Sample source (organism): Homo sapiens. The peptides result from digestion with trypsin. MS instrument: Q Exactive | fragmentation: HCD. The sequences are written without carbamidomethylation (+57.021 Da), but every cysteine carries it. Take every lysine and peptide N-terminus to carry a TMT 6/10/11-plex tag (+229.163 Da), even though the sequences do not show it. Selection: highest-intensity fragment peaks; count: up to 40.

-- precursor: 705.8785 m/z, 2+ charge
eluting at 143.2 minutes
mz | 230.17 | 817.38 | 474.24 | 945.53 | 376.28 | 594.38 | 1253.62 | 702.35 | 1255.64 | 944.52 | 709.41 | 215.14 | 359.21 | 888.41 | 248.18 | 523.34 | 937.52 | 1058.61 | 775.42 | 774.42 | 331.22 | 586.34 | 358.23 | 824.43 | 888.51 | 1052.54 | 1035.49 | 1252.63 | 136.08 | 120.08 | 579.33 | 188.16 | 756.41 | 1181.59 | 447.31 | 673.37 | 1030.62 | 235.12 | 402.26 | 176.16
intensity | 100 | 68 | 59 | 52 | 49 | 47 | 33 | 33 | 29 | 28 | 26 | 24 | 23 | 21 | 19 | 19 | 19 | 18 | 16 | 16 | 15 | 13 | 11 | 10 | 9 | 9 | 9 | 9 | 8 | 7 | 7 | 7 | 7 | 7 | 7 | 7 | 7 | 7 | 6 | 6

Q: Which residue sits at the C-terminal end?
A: Residue: lysine (K).

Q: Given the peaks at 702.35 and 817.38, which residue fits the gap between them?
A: Spacing 115.03 -> aspartate (D), residue mass 115.03.

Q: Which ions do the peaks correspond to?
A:
376.28  y1
523.34  y2
594.38  y3
709.41  y4
824.43  y5
937.52  y6
1052.54  y7
359.21  b1
474.24  b2
702.35  b4
817.38  b5
888.41  b6
1035.49  b7
331.22  a1
120.08  imm F
230.17  intact tag

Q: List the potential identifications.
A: EDLDDAFK
Certainty: confident, 99%
Could also be: n/a